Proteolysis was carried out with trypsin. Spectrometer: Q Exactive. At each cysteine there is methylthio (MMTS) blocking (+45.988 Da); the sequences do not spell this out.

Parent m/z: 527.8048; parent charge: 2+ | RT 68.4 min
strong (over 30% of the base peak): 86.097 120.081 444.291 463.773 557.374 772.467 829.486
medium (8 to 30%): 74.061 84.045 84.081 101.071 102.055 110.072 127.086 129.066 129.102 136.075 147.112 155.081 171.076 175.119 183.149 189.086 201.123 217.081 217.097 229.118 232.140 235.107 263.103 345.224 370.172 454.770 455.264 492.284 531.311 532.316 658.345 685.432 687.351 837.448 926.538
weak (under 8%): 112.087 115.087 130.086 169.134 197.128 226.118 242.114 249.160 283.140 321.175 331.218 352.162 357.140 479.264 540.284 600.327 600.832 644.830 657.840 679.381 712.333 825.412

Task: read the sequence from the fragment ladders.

The precursor's neutral mass is 1053.595 Da, given m/z 527.8048 and charge 2+.

Reading from the C-terminal end, the y series starts at water plus a proton (19.018):
y1 175.119: +156.101 = R
y2 232.140: +57.021 = G
y3 345.224: +113.084 = L/I
y4 444.291: +99.067 = V
y5 557.374: +113.083 = L/I
y6 685.432: +128.058 = Q
y7 772.467: +87.035 = S
y8 829.486: +57.019 = G
y9 926.538: +97.052 = P
From the last y ion to the whole peptide (MH+): 128.06 = tentatively Q, or A + G, order unknown

Start at 1.007 (a proton) and follow the b series from the N-terminus:
b? 129.066: +128.059 = tentatively Q, or A + G, order unknown
b? 226.118: +97.052 = P
b? 283.140: +57.022 = G
b? 370.172: +87.032 = S

Result: (128.059 Da)PGSQLVLGR, incomplete where a mass is shown. L stands for leucine or isoleucine, which have the same mass.

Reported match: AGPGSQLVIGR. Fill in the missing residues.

The gap of 128.059 is AG, calculated 128.059.
Calculated mass 1053.593 Da; observed 1053.595 Da.

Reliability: 0.99
Labelled peaks:
* 84.045 = Q-NH3 immonium
* 86.097 = L/I immonium
* 101.071 = a2
* 112.087 = R-NH3 immonium
* 127.086 = int GP-CO
* 129.066 = b2
* 155.081 = int GP
* 175.119 = y1
* 226.118 = b3
* 232.140 = y2
* 242.114 = int PGS
* 283.140 = b4
* 345.224 = y3
* 352.162 = b5-H2O
* 370.172 = b5
* 444.291 = y4
* 454.770 = y9-H2O++
* 455.264 = y9-NH3++
* 463.773 = y9++
* 492.284 = y10++
* 557.374 = y5
* 685.432 = y6
* 772.467 = y7
* 829.486 = y8
* 926.538 = y9